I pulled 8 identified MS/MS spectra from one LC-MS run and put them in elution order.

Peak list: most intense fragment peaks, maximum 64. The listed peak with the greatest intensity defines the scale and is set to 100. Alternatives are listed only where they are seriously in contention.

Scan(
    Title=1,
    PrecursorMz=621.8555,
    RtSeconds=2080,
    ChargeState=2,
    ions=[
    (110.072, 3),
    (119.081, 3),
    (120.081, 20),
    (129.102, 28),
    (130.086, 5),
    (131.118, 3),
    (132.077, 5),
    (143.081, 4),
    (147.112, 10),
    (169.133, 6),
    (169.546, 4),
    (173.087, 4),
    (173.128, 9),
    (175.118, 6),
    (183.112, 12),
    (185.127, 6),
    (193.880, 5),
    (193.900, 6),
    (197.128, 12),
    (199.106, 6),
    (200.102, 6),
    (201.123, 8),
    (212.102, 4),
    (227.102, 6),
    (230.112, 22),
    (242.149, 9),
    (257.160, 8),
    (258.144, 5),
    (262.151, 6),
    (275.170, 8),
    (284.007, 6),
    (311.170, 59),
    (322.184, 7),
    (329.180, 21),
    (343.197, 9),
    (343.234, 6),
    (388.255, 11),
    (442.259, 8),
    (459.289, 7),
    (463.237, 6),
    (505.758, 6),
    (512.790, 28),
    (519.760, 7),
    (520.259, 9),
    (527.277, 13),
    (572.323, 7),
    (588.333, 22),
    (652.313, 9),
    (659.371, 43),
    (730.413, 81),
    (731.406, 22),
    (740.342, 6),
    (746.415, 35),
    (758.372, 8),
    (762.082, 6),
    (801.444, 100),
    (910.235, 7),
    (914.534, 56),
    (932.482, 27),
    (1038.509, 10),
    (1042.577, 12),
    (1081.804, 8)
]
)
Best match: VTQLAAAEALQK (firm)
Peak labels: 801.444 (y8), 730.413 (y7), 311.170 (b3-H2O), 914.534 (y9), 659.371 (y6), 512.790 (y10-H2O++), 129.102 (y1-H2O), 588.333 (y5), 230.112 (int. TQ), 329.180 (b3), 183.112 (b2-H2O), 1042.577 (y10), 388.255 (y3), 147.112 (y1), 343.197 (int. TQL), 242.149 (int. QL), 173.128 (a2), 442.259 (b4), 257.160 (y2-H2O), 201.123 (b2), 275.170 (y2), 572.323 (y11++), 459.289 (y4), 185.127 (int. LA), 258.144 (y2-NH3), 130.086 (y1-NH3), 212.102 (int. TQ-H2O), 143.081 (int. AA)

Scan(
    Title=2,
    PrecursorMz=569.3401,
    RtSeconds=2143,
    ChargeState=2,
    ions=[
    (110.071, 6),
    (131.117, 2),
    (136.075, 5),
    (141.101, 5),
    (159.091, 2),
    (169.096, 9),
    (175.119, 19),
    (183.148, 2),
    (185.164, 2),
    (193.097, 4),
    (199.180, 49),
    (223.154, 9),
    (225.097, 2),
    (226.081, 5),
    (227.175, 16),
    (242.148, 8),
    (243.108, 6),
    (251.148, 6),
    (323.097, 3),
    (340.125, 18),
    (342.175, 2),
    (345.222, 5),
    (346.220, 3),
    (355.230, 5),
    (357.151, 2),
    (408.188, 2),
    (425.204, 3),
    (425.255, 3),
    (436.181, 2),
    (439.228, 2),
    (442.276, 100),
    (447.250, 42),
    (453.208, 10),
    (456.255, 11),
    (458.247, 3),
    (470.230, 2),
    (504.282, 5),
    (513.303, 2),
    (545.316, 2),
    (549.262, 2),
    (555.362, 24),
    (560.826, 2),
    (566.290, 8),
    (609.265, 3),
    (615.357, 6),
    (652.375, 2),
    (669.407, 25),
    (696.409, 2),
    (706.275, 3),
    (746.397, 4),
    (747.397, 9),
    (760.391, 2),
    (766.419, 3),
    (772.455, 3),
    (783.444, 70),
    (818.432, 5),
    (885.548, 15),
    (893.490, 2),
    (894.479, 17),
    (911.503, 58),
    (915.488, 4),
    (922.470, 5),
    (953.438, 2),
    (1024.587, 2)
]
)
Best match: LLQNNLPAVR (firm)
Peak labels: 442.276 (y4), 783.444 (y7), 911.503 (y8), 199.180 (a2), 669.407 (y6), 555.362 (y5), 175.119 (y1), 894.479 (y8-NH3), 227.175 (b2), 456.255 (y8++), 169.096 (int. PA), 242.148 (int. LQ), 566.290 (b5-NH3), 243.108 (int. QN), 141.101 (int. PA-CO), 345.222 (y3), 355.230 (b3), 504.282 (y9-NH3++), 766.419 (y7-NH3), 425.255 (y4-NH3), 1024.587 (y9), 342.175 (int. NNL), 652.375 (y6-NH3), 560.826 (precursor-NH3++), 357.151 (int. QNN), 696.409 (b6), 439.228 (int. NNLP)

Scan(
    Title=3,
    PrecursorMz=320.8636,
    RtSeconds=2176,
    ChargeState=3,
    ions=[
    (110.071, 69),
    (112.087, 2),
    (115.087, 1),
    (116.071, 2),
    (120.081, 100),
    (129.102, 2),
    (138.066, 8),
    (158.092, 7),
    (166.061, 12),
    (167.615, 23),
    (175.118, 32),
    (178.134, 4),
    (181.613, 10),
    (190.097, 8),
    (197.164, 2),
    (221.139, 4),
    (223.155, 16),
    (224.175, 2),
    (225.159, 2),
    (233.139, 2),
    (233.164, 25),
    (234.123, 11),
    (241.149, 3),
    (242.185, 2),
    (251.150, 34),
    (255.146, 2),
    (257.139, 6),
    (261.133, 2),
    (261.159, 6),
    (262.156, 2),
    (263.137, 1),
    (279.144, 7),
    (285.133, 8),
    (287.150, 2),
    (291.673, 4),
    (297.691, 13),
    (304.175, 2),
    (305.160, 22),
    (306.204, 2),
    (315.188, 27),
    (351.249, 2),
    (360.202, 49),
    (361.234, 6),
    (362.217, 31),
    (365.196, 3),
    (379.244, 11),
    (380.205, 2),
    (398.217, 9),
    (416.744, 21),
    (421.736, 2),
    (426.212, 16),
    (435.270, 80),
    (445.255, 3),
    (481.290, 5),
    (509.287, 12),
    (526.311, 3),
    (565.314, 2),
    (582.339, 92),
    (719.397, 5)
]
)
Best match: KLHFIFR (firm)
Peak labels: 120.081 (immonium F), 582.339 (y4), 435.270 (y3), 110.071 (immonium H), 360.202 (y5++), 251.150 (int. LH), 175.118 (y1), 362.217 (b3-NH3), 315.188 (precursor-NH3+++), 233.164 (int. FI-CO), 305.160 (y2-NH3), 416.744 (y6++), 223.155 (int. LH-CO), 509.287 (b4-NH3), 379.244 (b3), 181.613 (b3-NH3++), 398.217 (int. LHF), 285.133 (int. HF), 158.092 (y1-NH3), 261.159 (int. FI), 257.139 (int. HF-CO), 361.234 (b3-H2O), 719.397 (y5), 291.673 (y4++), 526.311 (b4), 255.146 (b4-NH3++), 225.159 (b2-NH3), 242.185 (b2), 112.087 (immonium R-NH3), 565.314 (y4-NH3), 224.175 (b2-H2O), 304.175 (y2-H2O), 351.249 (a3)

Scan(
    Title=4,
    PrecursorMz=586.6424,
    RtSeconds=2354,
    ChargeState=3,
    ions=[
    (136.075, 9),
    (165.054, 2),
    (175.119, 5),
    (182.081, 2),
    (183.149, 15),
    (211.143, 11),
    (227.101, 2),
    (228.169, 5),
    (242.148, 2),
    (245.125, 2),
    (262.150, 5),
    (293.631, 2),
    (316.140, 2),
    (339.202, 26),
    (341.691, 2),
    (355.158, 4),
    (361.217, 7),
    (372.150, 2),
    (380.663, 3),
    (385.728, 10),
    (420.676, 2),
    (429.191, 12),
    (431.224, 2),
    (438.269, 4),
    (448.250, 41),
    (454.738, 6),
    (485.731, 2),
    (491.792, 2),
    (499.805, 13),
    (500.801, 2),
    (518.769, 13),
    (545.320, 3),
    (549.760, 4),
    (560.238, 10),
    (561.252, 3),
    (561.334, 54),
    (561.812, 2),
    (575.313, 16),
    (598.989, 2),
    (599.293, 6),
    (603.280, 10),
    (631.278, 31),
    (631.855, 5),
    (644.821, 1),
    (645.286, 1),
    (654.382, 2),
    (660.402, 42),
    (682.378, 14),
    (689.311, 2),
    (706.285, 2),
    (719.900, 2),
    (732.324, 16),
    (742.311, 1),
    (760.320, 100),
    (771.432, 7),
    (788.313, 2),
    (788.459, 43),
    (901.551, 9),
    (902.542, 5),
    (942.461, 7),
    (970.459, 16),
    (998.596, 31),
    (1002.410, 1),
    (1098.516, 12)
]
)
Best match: DRSSNAEPLQVLSVSR (firm)
Peak labels: 760.320 (b7), 561.334 (y5), 788.459 (y7), 660.402 (y6), 448.250 (y4), 631.278 (b6), 998.596 (y9), 339.202 (int. PLQ), 732.324 (a7), 970.459 (b9), 183.149 (int. PL-CO), 499.805 (y9++), 1098.516 (b10), 429.191 (b8++), 211.143 (int. PL), 385.728 (y7-H2O++), 603.280 (a6), 560.238 (b5), 901.551 (y8), 942.461 (a9), 361.217 (y3), 771.432 (y7-NH3), 599.293 (b11++), 262.150 (y2), 175.119 (y1), 549.760 (b10++), 438.269 (int. PLQV), 380.663 (b7++), 372.150 (b7-NH3++), 245.125 (y2-NH3), 227.101 (int. EP), 485.731 (b9++), 420.676 (b8-NH3++), 316.140 (b6++), 431.224 (y4-NH3), 242.148 (int. LQ), 742.311 (b7-H2O)

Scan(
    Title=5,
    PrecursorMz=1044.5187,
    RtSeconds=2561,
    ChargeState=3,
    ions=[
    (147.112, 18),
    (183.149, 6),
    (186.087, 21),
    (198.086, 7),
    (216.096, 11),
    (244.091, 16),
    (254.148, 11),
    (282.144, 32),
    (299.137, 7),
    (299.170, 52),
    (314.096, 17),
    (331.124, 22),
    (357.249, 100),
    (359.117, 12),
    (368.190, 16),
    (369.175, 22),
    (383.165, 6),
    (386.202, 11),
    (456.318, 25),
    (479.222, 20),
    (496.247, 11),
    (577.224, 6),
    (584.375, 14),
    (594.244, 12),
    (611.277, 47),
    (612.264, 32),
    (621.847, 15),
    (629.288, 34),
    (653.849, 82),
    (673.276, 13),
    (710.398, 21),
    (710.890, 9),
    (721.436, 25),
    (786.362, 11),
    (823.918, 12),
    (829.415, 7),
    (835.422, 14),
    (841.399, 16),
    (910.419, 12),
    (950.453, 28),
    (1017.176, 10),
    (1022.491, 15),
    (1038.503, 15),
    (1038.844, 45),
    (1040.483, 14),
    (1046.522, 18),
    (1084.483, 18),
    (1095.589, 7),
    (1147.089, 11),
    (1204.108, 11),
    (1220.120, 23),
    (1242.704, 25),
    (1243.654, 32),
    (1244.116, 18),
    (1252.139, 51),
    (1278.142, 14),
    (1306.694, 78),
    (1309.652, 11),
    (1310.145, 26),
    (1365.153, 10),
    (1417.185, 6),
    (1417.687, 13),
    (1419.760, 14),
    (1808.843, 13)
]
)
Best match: QGLSQDPNSLSNLDQDLPNNM(+15.99)IHQVPIK (firm)
Peak labels: 357.249 (y3), 653.849 (y11++), 1306.694 (y11), 299.170 (b3), 1252.139 (y22++), 611.277 (b6-H2O), 1038.844 (precursor-NH3+++), 629.288 (b6), 612.264 (b6-NH3), 282.144 (b3-NH3), 1310.145 (y23++ M+1), 721.436 (y6), 456.318 (y4), 331.124 (int. SQD), 369.175 (b4-NH3), 710.398 (y12++), 186.087 (b2), 1046.522 (y18++), 147.112 (y1), 244.091 (int. QD), 368.190 (b4-H2O), 1038.503 (precursor-H2O+++), 1022.491 (b10-H2O), 621.847 (y11-CH4SO++), 1419.760 (y12), 584.375 (y5), 1040.483 (b10), 1417.687 (y25++ M+1), 1808.843 (b17-NH3), 359.117 (int. DQD), 216.096 (int. SQ), 386.202 (b4), 496.247 (b5-H2O), 1309.652 (y23++), 1365.153 (y24-NH3++), 198.086 (int. SQ-H2O), 1095.589 (y9), 1417.185 (y25++)

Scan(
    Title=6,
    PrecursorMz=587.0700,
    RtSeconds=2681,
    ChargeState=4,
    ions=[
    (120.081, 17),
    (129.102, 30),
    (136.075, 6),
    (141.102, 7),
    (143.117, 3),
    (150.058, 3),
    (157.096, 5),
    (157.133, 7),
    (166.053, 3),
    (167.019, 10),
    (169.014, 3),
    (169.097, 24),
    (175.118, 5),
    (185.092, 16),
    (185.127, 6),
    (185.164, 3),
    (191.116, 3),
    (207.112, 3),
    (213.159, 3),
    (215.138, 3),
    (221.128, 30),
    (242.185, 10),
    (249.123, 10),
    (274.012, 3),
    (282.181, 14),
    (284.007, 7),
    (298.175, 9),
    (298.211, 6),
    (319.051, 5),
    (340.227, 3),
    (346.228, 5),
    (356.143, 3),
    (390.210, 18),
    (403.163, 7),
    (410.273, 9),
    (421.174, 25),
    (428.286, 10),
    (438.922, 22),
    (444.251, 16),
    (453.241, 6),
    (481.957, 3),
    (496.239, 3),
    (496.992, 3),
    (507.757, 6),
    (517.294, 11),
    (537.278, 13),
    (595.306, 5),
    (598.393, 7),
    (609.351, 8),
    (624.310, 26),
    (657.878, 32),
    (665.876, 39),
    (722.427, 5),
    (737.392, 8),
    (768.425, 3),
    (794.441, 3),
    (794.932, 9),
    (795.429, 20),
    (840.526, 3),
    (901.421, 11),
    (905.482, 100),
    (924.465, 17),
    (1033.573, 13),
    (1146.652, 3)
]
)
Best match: LLGSSWGC(+57.02)GIPAIKPALSFSQR (good)
Peak labels: 905.482 (y8), 657.878 (y12++), 624.310 (y5), 438.922 (y12+++), 390.210 (y3), 120.081 (immonium F), 282.181 (int. IPA), 537.278 (y4), 1033.573 (y9), 517.294 (y9++), 410.273 (int. PAIK), 609.351 (y11++), 737.392 (y6), 453.241 (y8++), 175.118 (y1), 1146.652 (y10)

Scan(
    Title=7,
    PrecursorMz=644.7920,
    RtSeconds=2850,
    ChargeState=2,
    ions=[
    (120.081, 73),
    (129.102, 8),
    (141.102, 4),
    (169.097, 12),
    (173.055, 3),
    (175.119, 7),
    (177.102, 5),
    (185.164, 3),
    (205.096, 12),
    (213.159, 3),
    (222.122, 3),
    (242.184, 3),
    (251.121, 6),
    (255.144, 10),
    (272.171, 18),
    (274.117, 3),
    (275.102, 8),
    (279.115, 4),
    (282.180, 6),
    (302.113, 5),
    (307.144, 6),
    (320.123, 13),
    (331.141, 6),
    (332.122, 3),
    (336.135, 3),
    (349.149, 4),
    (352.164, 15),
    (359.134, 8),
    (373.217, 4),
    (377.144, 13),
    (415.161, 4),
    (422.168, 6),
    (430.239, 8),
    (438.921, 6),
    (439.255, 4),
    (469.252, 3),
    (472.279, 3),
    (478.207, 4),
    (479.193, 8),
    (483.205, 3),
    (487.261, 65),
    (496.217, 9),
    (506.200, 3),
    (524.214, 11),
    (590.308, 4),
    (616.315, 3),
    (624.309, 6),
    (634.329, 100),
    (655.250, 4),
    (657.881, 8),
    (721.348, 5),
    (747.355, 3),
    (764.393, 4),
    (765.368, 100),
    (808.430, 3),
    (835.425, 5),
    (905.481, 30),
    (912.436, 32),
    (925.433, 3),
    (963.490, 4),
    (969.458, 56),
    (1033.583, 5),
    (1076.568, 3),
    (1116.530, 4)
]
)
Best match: GDFGFMFGGTPR (firm)
Peak labels: 634.329 (y6), 765.368 (y7), 120.081 (immonium F), 487.261 (y5), 969.458 (y9), 912.436 (y8), 272.171 (y2), 352.164 (int. FGF), 320.123 (b3), 377.144 (b4), 205.096 (int. FG), 524.214 (b5), 255.144 (y2-NH3), 496.217 (a5), 359.134 (b4-H2O), 430.239 (y4), 175.119 (y1), 251.121 (int. FM-CO), 302.113 (b3-H2O), 177.102 (int. FG-CO), 655.250 (b6), 279.115 (int. FM), 1116.530 (y10), 373.217 (y3), 349.149 (a4), 336.135 (int. GFM), 747.355 (y7-H2O), 506.200 (b5-H2O), 483.205 (int. FGFM), 616.315 (y6-H2O), 173.055 (b2), 469.252 (y5-H2O)

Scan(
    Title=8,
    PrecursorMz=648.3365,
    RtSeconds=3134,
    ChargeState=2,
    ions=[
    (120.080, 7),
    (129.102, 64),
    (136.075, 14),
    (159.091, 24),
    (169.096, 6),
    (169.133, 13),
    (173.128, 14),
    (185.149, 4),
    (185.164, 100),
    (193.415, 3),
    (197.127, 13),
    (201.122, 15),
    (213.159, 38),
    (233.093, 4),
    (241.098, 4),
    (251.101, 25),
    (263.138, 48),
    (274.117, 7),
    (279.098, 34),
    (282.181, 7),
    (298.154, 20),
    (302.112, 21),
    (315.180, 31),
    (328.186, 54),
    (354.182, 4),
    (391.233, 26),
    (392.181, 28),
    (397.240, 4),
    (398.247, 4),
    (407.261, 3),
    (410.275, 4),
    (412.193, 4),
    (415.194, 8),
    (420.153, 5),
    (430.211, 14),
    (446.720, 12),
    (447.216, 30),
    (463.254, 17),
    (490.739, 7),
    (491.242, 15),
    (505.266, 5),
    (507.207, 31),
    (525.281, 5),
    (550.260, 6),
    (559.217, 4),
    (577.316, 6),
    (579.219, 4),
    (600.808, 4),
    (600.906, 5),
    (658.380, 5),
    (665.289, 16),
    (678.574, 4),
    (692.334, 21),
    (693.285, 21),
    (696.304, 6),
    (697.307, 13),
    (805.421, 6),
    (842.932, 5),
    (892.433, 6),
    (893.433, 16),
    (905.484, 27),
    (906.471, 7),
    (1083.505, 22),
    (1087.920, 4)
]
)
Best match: LVDYIDWKPF (firm)
Peak labels: 185.164 (a2), 328.186 (b3), 263.138 (y2), 213.159 (b2), 507.207 (int. DYID), 392.181 (int. DYI), 391.233 (y3), 159.091 (immonium W), 1083.505 (y8), 692.334 (y5), 430.211 (int. DWK), 136.075 (immonium Y), 415.194 (int. IDW), 120.080 (immonium F), 805.421 (y6), 577.316 (y4)

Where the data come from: Source organism: Homo sapiens. Peptide fragmentation: HCD.